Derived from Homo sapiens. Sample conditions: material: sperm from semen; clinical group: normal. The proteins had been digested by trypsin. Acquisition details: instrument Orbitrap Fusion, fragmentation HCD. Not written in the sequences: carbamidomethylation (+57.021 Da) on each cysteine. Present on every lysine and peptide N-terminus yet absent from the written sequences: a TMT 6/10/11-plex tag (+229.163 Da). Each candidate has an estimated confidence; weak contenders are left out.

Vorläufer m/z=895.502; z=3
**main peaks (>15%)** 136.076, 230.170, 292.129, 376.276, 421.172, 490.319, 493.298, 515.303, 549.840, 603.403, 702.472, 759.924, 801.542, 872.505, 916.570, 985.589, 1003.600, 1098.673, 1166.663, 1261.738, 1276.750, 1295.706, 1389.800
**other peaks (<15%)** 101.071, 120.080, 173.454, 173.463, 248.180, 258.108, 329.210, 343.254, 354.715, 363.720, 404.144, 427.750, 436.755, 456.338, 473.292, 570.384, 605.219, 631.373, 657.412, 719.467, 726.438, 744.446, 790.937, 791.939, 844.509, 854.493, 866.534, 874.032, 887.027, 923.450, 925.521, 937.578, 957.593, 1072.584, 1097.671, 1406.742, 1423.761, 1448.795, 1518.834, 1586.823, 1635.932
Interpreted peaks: 376.28 y1+; 490.32 y2+; 603.40 y3+; 702.47 y4+; 801.54 y5+; 916.57 y6+; 1003.60 y7+; 1166.66 y8+; 1295.71 y9+; 1423.76 y10+; 1586.82 y11+; 343.25 b1+; 456.34 b2+; 570.38 b3+; 657.41 b4+; 744.45 b5+; 872.51 b6+; 985.59 b7+; 1098.67 b8+; 1261.74 b9+; 1389.80 b10+; 1518.83 b11+; 473.29 y2-NH3+; 493.30 y7-H2O++; 1406.74 y10-NH3+; 726.44 b5-H2O+; 854.49 b6-H2O+; 844.51 a6+; 957.59 a7+; 258.11 int QE; 292.13 int YQ; 421.17 int YQE; 101.07 imm(Q); 136.08 imm(Y); 230.17 cleaved tag
Ranked matches:
#1 LINSSQLLYQEYSDVVLNK (confidence 99%)
Mods: only the fixed ones
Calculated mass: 2683.4838 Da
Bonds covered: 18 of 18
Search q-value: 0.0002
Species: Homo sapiens
Measured neutral mass: 2683.484 Da
Residues whose order the peaks leave open: none